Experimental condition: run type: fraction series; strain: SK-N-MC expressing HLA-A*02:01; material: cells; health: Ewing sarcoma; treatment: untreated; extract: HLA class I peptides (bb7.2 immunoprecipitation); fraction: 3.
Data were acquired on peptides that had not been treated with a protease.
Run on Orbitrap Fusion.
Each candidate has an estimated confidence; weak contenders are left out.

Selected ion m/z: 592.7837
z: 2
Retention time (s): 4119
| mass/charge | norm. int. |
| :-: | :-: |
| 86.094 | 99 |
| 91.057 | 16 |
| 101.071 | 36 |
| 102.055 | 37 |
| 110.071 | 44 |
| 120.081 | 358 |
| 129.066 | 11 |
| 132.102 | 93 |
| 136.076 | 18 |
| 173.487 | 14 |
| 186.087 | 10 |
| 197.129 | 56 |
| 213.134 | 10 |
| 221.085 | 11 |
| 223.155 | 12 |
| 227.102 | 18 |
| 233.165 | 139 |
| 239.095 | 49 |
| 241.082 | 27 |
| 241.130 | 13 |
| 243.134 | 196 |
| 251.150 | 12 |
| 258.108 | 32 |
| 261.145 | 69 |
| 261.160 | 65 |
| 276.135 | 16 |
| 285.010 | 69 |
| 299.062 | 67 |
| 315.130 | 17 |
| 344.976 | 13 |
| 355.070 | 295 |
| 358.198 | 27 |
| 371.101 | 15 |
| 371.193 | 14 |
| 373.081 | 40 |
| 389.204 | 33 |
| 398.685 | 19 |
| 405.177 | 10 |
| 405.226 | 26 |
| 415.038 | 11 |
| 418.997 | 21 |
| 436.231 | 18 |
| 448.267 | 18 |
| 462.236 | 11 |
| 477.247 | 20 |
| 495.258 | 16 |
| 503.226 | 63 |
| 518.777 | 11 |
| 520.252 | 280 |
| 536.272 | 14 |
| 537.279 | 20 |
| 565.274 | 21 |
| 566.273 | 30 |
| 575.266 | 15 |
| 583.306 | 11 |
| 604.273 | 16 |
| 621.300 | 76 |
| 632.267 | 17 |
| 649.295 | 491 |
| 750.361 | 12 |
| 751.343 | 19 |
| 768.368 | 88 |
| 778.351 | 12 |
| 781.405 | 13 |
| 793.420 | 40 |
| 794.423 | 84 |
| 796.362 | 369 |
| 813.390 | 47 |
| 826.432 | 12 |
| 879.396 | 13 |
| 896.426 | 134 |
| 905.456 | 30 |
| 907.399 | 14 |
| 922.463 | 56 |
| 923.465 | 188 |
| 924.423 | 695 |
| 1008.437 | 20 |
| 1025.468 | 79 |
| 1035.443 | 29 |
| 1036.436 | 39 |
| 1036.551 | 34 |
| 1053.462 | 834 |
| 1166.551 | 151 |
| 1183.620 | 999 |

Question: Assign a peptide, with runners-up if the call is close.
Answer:
1. RTFDEFQEL [near certain]

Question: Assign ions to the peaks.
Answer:
y1: 132.102
y2: 261.145
y3: 389.204
y4: 536.272
b3: 405.226
b4: 520.252
b5: 649.295
b6: 796.362
b6 2+: 398.685
b7: 924.423
b8: 1053.462
y2-H2O: 243.134
y3-H2O: 371.193
b2-NH3: 241.130
b4-NH3: 503.226
b5-NH3: 632.267
b6-H2O: 778.351
b7-NH3: 907.399
b8-NH3: 1036.436
a5: 621.300
a6: 768.368
a7: 896.426
a8: 1025.468
internal QE: 258.108
internal FQ: 276.135
internal EFQ: 405.177
immonium L/I: 86.094
immonium Q: 101.071
immonium E: 102.055
immonium F: 120.081
Likely interfering peptide: FLEGQIHPEL (2+, m/z 591.81): b2 261.160, y3 358.198, y4 495.258, y7 793.420, y8 922.463